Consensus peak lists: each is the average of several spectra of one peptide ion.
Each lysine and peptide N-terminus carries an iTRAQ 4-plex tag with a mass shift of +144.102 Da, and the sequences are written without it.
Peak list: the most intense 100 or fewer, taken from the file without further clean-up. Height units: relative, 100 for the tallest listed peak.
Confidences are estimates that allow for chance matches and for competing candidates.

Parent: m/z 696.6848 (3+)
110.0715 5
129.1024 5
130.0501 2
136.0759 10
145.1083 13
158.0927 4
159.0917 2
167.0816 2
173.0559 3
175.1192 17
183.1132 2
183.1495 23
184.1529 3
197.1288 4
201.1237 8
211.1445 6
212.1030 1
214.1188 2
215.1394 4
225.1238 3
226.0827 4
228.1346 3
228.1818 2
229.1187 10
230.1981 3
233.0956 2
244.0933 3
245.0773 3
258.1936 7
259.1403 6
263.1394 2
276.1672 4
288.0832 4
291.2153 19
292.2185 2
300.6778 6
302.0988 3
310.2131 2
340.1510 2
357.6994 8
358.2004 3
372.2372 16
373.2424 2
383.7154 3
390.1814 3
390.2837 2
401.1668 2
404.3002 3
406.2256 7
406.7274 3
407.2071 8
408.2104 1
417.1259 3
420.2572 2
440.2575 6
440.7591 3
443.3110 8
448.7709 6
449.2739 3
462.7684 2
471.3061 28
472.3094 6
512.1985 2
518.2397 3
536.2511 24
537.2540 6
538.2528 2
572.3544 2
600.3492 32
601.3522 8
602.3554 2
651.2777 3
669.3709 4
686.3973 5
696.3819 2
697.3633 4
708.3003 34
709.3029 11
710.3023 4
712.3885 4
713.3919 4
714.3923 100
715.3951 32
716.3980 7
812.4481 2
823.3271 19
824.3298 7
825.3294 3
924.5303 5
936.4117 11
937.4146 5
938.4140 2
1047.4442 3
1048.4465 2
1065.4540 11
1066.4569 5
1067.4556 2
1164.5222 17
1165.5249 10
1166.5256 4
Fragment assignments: 175.1192 y1 +R | 276.1672 y2 +T | 407.2071 y3 +M | 536.2511 y4 +E | 651.2777 y5 +D | 708.3003 y6 +G | 823.3271 y7 +D | 936.4117 y8 +L | 1065.4540 y9 +E | 1164.5222 y10 +V | 258.1936 b1 +I | 372.2372 b2 +N | 471.3061 b3 +V | 600.3492 b4 +E | 714.3923 b5 +N | 924.5303 b7 +PI | 158.0927 y1-NH3 | 259.1403 y2-NH3 | 390.1814 y3-NH3 | 518.2397 y4-H2O | 1047.4442 y9-H2O | 230.1981 a1 | 443.3110 a3 | 572.3544 a4 | 686.3973 a5 | 173.0559 DG internal | 183.1495 PI-CO internal | 201.1237 VE-CO internal | 211.1445 PI internal | 212.1030 NP internal | 214.1188 NV internal | 226.0827 EN-H2O internal | 229.1187 VE internal | 233.0956 MT internal | 244.0933 EN internal | 245.0773 DE internal | 288.0832 DGD internal | 302.0988 GDE internal | 310.2131 PIV internal | 401.1668 LDGD internal | 417.1259 DGDE internal | 145.1083 tag ion | 184.1529 PI-CO internal iso1 | 373.2424 b2 iso1 | 408.2104 y3 iso1 | 472.3094 b3 iso1 | 537.2540 y4 iso1 | 538.2528 y4 iso2 | 601.3522 b4 iso1 | 602.3554 b4 iso2 | 709.3029 y6 iso1 | 710.3023 y6 iso2 | 715.3951 b5 iso1 | 716.3980 b5 iso2 | 824.3298 y7 iso1 | 825.3294 y7 iso2 | 937.4146 y8 iso1 | 938.4140 y8 iso2 | 1048.4465 y9-H2O iso1 | 1066.4569 y9 iso1 | 1067.4556 y9 iso2 | 1165.5249 y10 iso1 | 1166.5256 y10 iso2
Match: INVENPIVELDGDEMTR
Assignment confidence: 99%
Close rivals: -
Bonds covered: 15 of 16

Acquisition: Species: Plasmodium falciparum. Tandem mass spectra were obtained by HCD.